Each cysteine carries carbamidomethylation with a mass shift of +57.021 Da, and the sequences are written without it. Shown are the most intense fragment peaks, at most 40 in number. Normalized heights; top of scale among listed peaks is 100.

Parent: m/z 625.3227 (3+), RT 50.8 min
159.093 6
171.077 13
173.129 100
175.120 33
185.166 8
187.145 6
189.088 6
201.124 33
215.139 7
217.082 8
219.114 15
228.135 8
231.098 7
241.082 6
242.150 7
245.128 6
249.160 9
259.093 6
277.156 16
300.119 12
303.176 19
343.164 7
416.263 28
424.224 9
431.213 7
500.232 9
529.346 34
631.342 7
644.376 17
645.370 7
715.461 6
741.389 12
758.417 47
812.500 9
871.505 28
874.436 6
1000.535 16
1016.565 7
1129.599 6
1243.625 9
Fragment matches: 175.120 = y1+ | 303.176 = y2+ | 416.263 = y3+ | 529.346 = y4+ | 644.376 = y5+ | 758.417 = y6+ | 871.505 = y7+ | 1000.535 = y8+ | 1129.599 = y9+ | 1243.625 = y10+ | 201.124 = b2+ | 631.342 = b6+ | 741.389 = y6-NH3+ | 500.232 = b5-H2O+ | 173.129 = a2+ | 171.077 = int TS-H2O | 187.145 = int IT-CO | 189.088 = int TS | 215.139 = int IT | 217.082 = int SE | 228.135 = int LN | 231.098 = int EE-CO | 241.082 = int EE-H2O | 242.150 = int IQ | 259.093 = int EE | 343.164 = int LND | 431.213 = int ITSE
Candidates, best first:
1. SITSELNEELNDLIQR (99%)
PTMs: none
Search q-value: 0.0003
Taxon: Homo sapiens
Cleavage: one end was not made by the enzyme
Order not shown by the fragments: S1-I2, T3-L6

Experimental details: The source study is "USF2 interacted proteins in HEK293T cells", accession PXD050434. The analysed material came from Homo sapiens. Recorded for this sample: strain: HEK293T; material: cells; genotype: overexpression of GFP-USF2; treatment: GFP-Trap pull-down (bait GFP-USF2); extract: GFP-Trap eluate. Digestion enzyme: trypsin. Precursors were fragmented using HCD; instrument: Orbitrap Exploris 240.